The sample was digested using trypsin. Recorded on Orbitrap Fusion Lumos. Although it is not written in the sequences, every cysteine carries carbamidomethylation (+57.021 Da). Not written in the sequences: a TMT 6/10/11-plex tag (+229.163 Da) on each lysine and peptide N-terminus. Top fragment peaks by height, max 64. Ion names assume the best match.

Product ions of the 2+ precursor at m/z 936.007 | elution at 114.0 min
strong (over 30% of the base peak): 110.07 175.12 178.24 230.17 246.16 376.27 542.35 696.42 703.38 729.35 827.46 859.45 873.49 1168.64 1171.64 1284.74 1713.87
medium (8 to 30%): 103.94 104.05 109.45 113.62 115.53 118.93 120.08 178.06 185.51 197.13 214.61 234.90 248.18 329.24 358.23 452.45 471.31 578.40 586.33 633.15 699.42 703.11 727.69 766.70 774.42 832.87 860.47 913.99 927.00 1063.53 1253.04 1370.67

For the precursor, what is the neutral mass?
M = (m/z − 1.00728) × 2 = 1869.999 Da.

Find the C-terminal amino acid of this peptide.
Arginine [R].

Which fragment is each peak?
175.12 (y1); 246.16 (y2); 1168.64 (y11); 1370.67 (y13); 703.38 (b5); 774.42 (b6); 873.49 (b7); 1171.64 (b10); 1284.74 (b11); 927.00 (p-H2O++); 230.17 (tag ion)

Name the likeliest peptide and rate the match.
#1 TIGSDAVLQGLPEDAR: 0.99

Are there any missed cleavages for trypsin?
No missed sites.

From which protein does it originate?
Lethal giant larvae homologue 2 domain-containing protein (LLGL2, A0ABI8ALX0), residues 168 to 183.